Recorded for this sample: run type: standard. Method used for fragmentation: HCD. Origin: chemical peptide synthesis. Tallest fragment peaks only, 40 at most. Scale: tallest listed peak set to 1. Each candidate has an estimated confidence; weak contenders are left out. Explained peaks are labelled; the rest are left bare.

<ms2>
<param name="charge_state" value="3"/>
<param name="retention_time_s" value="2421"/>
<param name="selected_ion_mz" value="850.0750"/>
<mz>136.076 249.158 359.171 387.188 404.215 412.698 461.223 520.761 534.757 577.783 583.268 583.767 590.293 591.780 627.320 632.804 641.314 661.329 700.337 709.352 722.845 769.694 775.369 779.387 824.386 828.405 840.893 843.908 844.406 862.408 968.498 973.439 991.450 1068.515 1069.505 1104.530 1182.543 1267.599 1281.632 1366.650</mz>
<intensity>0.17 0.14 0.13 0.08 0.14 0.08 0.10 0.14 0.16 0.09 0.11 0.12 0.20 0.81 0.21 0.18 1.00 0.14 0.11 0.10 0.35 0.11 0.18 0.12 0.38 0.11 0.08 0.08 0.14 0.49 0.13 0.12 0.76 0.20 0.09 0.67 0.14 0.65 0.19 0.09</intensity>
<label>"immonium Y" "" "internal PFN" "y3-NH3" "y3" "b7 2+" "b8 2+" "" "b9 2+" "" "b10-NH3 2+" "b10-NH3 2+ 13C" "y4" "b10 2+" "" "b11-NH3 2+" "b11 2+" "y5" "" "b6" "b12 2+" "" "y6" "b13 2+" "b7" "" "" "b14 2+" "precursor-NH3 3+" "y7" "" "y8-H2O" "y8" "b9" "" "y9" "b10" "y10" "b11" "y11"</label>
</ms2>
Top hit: KLEHSNDPFNVYIESNAWQEK [confident]
Modified residues: none; Chemical formula: C114H166N30O37; Calculated monoisotopic mass: 2547.2030 Da; Precursor mass error: +0.1 ppm; Explained intensity: 87%; Residues the ladder does not order: K1-N6, Q19-K21